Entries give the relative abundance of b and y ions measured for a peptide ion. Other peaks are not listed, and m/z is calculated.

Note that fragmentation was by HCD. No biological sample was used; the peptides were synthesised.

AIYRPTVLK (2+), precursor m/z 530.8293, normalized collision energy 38
147.1128	832	y1
185.1284	143	b2
252.6501	11	b4(2+)
260.1969	337	y2
301.1765	18	b5(2+)
348.1918	19	b3
351.7003	35	b6(2+)
359.2653	31	y3
401.2345	9	b7(2+)
438.7687	17	y7(2+)
460.3130	9	y4
495.3108	22	y8(2+)
504.2929	361	b4
557.3657	98	y5
601.3456	18	b5
702.3933	769	b6
713.4669	60	y6
801.4617	999	b7
876.5302	447	y7
914.5458	243	b8
989.6143	44	y8

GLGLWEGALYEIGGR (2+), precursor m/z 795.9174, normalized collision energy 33
171.1128	172	b2
175.1190	49	y1
228.1343	631	b3
232.1404	32	y2
289.1619	225	y3
341.2183	125	b4
402.2459	198	y4
527.2977	132	b5
531.2885	163	y5
625.8118	24	y11(2+)
656.3402	70	b6
682.3539	12	y12(2+)
694.3519	339	y6
713.3617	13	b7
767.4066	5	y14(2+)
784.3988	27	b8
807.4359	290	y7
878.4730	164	y8
897.4828	11	b9
935.4945	999	y9
1064.5371	809	y10
1189.5887	6	b11
1250.6165	710	y11
1363.7004	22	y12
1420.7219	62	y13

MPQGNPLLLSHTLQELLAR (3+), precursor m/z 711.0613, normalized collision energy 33
175.1190	188	y1
229.1005	116	b2
357.1591	211	b3
414.1806	105	b4
472.3242	111	y4
528.2235	147	b5
540.8116	180	y9(2+)
584.3276	178	y10(2+)
601.3668	190	y5
640.8697	122	y11(2+)
697.4117	239	y12(2+)
729.4254	333	y6
802.4802	999	y14(2+)
842.5094	381	y7
859.5016	225	y15(2+)
888.0123	776	y16(2+)
943.5571	933	y8
952.0416	347	y17(2+)
1000.5680	378	y18(2+)
1080.6160	338	y9
1167.6481	464	y10
1280.7321	194	y11

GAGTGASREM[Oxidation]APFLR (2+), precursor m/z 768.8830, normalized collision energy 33
129.0659	87	b2
175.1190	999	y1
186.0873	67	b3
287.1350	86	b4
288.2030	63	y2
532.3242	356	y4
603.3613	246	y5
658.3267	114	b8
750.3967	140	y6
787.3693	147	b9
879.4393	92	y7
934.4047	77	b10
1005.4418	156	b11
1249.5630	138	b13
1362.6471	111	b14

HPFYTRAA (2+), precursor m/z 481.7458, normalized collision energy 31
161.0921	20	y2
235.1190	317	b2
382.1874	10	b3
401.7034	17	b6(2+)
413.2163	289	y7(2+)
418.2408	62	y4
437.2219	156	b7(2+)
581.3042	442	y5
728.3726	564	y6
825.4254	999	y7

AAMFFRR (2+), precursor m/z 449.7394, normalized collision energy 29
143.0815	426	b2
175.1190	999	y1
274.1220	227	b3
313.1821	131	y4(2+)
331.2201	43	y2
378.7023	709	y5(2+)
414.2209	659	y6(2+)
478.2885	173	y3
625.3569	285	y4
724.3599	321	b6
756.3974	238	y5
827.4345	42	y6

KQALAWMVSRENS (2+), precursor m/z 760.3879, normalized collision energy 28
257.1608	204	b2
328.1979	182	b3
441.2820	239	b4
505.2365	62	y4
512.3191	267	b5
586.3239	103	b10(2+)
592.2686	284	y5
650.8452	71	b11(2+)
691.3369	301	y6
698.3984	125	b6
707.8666	334	b12(2+)
822.3774	645	y7
829.4389	59	b7
928.5073	67	b8
1008.4567	999	y8
1079.4939	853	y9
1192.5779	410	y10
1263.6150	781	y11
1391.6736	271	y12

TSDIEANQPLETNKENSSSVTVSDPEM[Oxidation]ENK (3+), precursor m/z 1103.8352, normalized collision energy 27
189.0870	42	b2
261.1557	77	y2
304.1139	404	b3
390.1983	60	y3
417.1980	150	b4
537.2337	65	y4
546.2406	161	b5
617.2777	130	b6
731.3206	94	b7
763.3291	999	y6
763.3380	999	y14(2+)
859.3792	297	b8
878.3560	168	y7
892.9185	28	b16(2+)
936.4345	18	b17(2+)
948.9282	40	y17(2+)
965.3881	667	y8
979.9505	24	b18(2+)
1005.9496	96	y18(2+)
1023.4666	52	b19(2+)
1056.4735	111	y19(2+)
1064.4564	297	y9
1069.5160	28	b10
1073.0007	33	b20(2+)
1120.9948	105	y20(2+)
1123.5245	33	b21(2+)
1165.5042	510	y10
1177.5369	31	y21(2+)
1198.5586	38	b11
1226.0632	734	y22(2+)
1264.5725	118	y11
1274.0883	30	b24(2+)
1290.0925	51	y23(2+)
1299.6063	17	b12
1347.1140	167	y24(2+)
1351.6046	120	y12
1382.6326	208	y25(2+)
1438.6366	156	y13
1503.6958	26	y27(2+)
1525.6687	49	y14
1561.2094	21	y28(2+)
1639.7115	47	y15
1670.7867	27	b15

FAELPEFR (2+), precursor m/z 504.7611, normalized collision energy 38
175.1190	242	y1
219.1128	735	b2
274.6450	131	y4(2+)
322.1874	585	y2
331.1870	12	y5(2+)
348.1554	296	b3
451.2299	65	y3
548.2827	999	y4
661.3668	366	y5
790.4094	542	y6
861.4465	303	y7